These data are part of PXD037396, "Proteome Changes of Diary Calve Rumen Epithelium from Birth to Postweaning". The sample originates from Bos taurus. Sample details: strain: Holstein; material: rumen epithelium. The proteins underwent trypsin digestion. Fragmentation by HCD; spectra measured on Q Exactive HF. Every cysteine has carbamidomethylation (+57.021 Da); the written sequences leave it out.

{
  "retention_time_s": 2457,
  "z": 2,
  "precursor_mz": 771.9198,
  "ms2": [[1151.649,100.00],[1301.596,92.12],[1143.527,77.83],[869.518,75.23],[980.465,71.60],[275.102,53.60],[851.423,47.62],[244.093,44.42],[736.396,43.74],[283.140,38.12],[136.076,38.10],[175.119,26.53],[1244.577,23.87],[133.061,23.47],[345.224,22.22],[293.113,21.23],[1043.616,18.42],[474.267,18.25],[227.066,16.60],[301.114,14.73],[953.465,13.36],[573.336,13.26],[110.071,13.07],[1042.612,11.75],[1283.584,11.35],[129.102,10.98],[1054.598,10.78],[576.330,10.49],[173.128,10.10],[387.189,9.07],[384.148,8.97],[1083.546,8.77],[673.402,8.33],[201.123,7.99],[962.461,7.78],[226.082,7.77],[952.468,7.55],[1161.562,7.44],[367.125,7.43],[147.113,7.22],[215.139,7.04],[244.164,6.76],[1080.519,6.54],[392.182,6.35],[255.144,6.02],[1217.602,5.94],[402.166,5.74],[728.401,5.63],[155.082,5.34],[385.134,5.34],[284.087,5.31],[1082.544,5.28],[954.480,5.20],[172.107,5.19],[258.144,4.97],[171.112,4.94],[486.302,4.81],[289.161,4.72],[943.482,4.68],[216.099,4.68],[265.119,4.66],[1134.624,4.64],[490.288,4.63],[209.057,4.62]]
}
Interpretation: [Acetyl]-SYVPGQPVTAVVQR
Match confidence: highly likely, 90%
Other possibilities: n/a
Modified residues: acetylation on the N-terminus; Explained intensity: 35%; Cleavages seen: 6 of 13; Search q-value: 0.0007; Species: Bos taurus; Neutral mass: 1541.825 Da
Peaks accounted for: y1 = 175.119, y6 = 673.402, y8 = 869.518, y10 = 1054.598, y11 = 1151.649, y11^2 = 576.330, b2 = 293.113, b3 = 392.182, y9-18^2 = 490.288, y11-17 = 1134.624, b2-18 = 275.102, b9-18 = 953.465, a2 = 265.119, int. PGQ = 283.140, Imm-Y = 136.076
Likely also present: DQGTYEDYVEGLR (2+, m/z 772.85): b2 = 244.093, b3 = 301.114, y3 = 345.224, y4 = 474.267, y5 = 573.336, y6 = 736.396, y7 = 851.423, y8 = 980.465, y9 = 1143.527, y10 = 1244.577, y11 = 1301.596